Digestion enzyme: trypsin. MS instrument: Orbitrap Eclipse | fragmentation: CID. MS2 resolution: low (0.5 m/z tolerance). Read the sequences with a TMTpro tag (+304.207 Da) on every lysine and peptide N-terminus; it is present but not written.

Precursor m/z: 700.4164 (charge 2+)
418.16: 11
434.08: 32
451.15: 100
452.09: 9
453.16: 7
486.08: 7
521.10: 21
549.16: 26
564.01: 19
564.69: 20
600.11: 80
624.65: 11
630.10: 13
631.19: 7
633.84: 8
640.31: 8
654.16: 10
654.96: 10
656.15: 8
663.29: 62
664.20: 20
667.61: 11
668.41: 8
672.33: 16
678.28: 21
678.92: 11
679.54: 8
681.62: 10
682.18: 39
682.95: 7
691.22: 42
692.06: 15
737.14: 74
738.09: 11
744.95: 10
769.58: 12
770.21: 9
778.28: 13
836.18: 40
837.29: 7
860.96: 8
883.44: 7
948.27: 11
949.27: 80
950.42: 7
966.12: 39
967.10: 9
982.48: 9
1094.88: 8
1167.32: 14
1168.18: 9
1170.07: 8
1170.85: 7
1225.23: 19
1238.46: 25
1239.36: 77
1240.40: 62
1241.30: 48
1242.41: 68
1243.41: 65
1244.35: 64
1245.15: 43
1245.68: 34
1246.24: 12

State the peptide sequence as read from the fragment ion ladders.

Precursor neutral mass is 1398.818 Da (m/z 700.4164, charge state 2+).

y series, C-terminal residue first, counted from water plus a proton (19.018):
y1 451.15: +432.13 = K(+304.21)
y2 564.01: +112.86 = L/I
y3 663.29: +99.28 = V
y4 778.28: +114.99 = D
y6 966.12: +187.84 = a gap that fits G + M, or S + T (order open)
Remainder from the last y ion to MH+: 433.71 = E with the terminal +304.21

b series read N-terminus first; origin at a proton (1.007):
b1 434.08: +433.07 = E with the terminal +304.21
b2 521.10: +87.02 = S
b4 737.14: +216.04 = a gap that fits C + L/I, or D + T, or E + S (order open)
b5 836.18: +99.04 = V
b6 949.27: +113.09 = L/I
How far from the last b ion to MH+ minus water? 432.54 = K(+304.21)

Across the two ladders, b 521.10 to the complement of y 778.28: 101.45 = T

Sequence matched: ESTDVIK (theoretical mass 1398.822 Da). The ladders do not distinguish L from I.

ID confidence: near certain
Assigned peaks: 434.08 = b1, 451.15 = y1, 452.09 = y1 M+1, 521.10 = b2, 564.01 = y2, 663.29 = y3, 664.20 = y3 M+1, 691.22 = parent-H2O^2, 737.14 = b4, 738.09 = b4 M+1, 778.28 = y4, 836.18 = b5, 837.29 = b5 M+1, 949.27 = b6, 950.42 = b6 M+1, 966.12 = y6, 967.10 = y6 M+1